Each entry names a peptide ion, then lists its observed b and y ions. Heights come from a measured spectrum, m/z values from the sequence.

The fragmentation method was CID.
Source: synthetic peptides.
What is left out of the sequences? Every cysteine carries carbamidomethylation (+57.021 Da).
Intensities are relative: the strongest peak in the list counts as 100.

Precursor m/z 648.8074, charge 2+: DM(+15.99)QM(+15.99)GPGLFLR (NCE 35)
263.070	6 = b(2)+
288.203	42 = y(2)+
380.229	1 = y(7)++
391.128	9 = b(3)+
435.271	100 = y(3)+
453.747	1 = y(8)++
517.776	24 = y(9)++
538.164	33 = b(4)+
548.355	12 = y(4)+
591.294	17 = y(10)++
595.185	17 = b(5)+
605.377	6 = y(5)+
692.238	1 = b(6)+
702.430	42 = y(6)+
749.259	4 = b(7)+
759.451	75 = y(7)+
862.343	52 = b(8)+
906.487	34 = y(8)+
1009.412	32 = b(9)+
1034.545	24 = y(9)+
1122.496	27 = b(10)+

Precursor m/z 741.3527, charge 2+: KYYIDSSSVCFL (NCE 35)
279.170	26 = y(2)+
292.166	5 = b(2)+
429.206	1 = b(7)++
439.201	54 = y(3)+
455.229	12 = b(3)+
522.256	4 = b(9)++
538.269	7 = y(4)+
568.313	46 = b(4)+
602.271	19 = b(10)++
625.301	24 = y(5)+
675.805	97 = b(11)++
683.340	31 = b(5)+
712.333	17 = y(6)+
770.372	15 = b(6)+
799.365	16 = y(7)+
857.404	24 = b(7)+
914.392	27 = y(8)+
944.436	12 = b(8)+
1027.476	18 = y(9)+
1043.504	100 = b(9)+
1190.540	13 = y(10)+
1203.535	83 = b(10)+
1350.604	6 = b(11)+
1353.603	1 = y(11)+

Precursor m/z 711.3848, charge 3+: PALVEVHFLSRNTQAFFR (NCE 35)
235.132	3 = y(3)++
282.181	8 = b(3)+
322.187	2 = y(2)+
381.250	8 = b(4)+
385.203	3 = y(6)++
442.225	3 = y(7)++
447.248	3 = b(8)++
469.256	6 = y(3)+
510.292	13 = b(5)+
520.275	5 = y(8)++
540.293	6 = y(4)+
547.306	6 = b(10)++
563.791	13 = y(9)++
609.361	12 = b(6)+
620.333	23 = y(10)++
625.356	10 = b(11)++
668.352	21 = y(5)+
682.378	26 = b(12)++
693.867	93 = y(11)++
746.420	9 = b(7)+
762.397	44 = y(12)++
769.399	6 = y(6)+
811.931	28 = y(13)++
876.452	96 = y(14)++
883.442	5 = y(7)+
893.488	10 = b(8)+
905.984	12 = b(16)++
925.987	100 = y(15)++
979.518	8 = b(17)++
982.529	49 = y(16)++
1006.572	6 = b(9)+
1018.047	26 = y(17)++
1039.543	2 = y(8)+
1093.604	1 = b(10)+
1126.575	1 = y(9)+
1464.796	1 = b(13)+
1592.854	1 = b(14)+